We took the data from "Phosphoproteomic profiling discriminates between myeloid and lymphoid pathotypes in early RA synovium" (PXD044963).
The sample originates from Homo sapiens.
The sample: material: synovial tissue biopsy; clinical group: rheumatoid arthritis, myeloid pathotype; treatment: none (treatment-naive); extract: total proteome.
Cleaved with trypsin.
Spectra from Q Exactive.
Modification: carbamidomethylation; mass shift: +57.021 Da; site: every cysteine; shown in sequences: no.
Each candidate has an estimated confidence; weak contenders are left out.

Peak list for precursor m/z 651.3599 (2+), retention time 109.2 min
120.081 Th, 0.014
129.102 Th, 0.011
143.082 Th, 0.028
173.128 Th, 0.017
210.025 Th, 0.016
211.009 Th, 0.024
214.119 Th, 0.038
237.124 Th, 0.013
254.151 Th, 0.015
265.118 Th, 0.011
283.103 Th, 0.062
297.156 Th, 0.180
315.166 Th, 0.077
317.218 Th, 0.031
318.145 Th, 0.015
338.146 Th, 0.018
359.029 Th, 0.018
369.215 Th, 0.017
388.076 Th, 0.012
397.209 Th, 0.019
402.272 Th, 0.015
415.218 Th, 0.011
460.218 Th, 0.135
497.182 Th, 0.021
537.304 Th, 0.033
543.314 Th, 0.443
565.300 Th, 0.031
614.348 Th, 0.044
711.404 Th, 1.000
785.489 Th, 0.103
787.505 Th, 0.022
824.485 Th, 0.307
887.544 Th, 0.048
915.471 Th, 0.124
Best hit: [+43.0058]-VATYLPAPEGLK - 90%
Chemical formula: C60H96N14O18
Calculated monoisotopic mass: 1300.7027 Da
Share of listed intensity explained: 80%
Cleavages seen: 8 of 11
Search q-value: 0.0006
Protein match: Tenascin (TNC, P24821)
Residues: 708-719
Species: Homo sapiens
Fragment ions: {"y1-H2O": 129.10, "b1": 143.08, "b2": 214.12, "TY-CO internal": 237.12, "TY internal": 265.12, "b3-H2O": 297.16, "b3": 315.17, "y3": 317.22, "PEGL internal": 397.21, "b4-H2O": 460.22, "y5": 543.31, "PAPEGL internal": 565.30, "y6": 614.35, "y7": 711.40, "y8": 824.49}